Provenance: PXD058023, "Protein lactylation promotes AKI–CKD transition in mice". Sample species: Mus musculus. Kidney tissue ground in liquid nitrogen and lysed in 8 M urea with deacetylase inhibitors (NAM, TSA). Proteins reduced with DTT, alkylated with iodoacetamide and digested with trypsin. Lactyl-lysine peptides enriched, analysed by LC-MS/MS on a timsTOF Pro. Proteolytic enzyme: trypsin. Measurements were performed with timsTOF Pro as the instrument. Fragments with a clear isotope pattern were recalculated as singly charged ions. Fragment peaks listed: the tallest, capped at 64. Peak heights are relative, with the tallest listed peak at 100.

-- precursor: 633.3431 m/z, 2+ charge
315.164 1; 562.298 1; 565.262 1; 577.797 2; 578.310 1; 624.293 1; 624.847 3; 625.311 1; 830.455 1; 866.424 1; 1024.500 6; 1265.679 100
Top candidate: LKGTSK(+86.04)ESAMK - possible, 40%
Annotation:
| m/z | ion |
|---|---|
| 565.262 | y5 |
| 866.424 | y7 |
| 1024.500 | y9 |
| 830.455 | b7 |
| 1265.679 | parent |